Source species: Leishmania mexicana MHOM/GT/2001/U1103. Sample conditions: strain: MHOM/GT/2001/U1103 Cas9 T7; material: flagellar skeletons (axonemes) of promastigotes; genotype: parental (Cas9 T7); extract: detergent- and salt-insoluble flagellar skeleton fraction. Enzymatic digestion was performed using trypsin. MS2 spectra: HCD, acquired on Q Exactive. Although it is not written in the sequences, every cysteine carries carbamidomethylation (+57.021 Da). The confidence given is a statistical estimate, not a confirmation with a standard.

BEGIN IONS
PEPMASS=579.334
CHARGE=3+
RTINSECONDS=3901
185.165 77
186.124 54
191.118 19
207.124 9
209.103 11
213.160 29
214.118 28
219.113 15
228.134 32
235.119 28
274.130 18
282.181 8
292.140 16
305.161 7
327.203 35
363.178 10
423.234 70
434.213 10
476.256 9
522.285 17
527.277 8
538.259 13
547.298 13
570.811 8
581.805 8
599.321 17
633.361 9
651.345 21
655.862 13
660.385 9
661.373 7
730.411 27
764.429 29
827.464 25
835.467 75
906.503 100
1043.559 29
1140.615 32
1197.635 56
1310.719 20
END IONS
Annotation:
  423.23 y3
  538.26 y4
  651.35 y5
  764.43 y6
  835.47 y7
  906.50 y8
  1043.56 y9
  522.29 y9++
  1140.62 y10
  570.81 y10++
  1197.64 y11
  599.32 y11++
  1310.72 y12
  655.86 y12++
  213.16 b2
  327.20 b3
  305.16 y2-NH3
  185.17 a2
  186.12 int(NV-CO)
  207.12 int(PH-CO)
  209.10 int(HA)
  214.12 int(NV)
  228.13 int(LN)
  235.12 int(PH)
  292.14 int(GPH)
  363.18 int(GPHA)
Potential peptides: {"VLNVLGPHAALLDTFR": "99%"}
Intensity explained: 82%; Bond coverage: 12 of 15; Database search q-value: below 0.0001; Species: Leishmania mexicana; Measured neutral mass: 1734.980 Da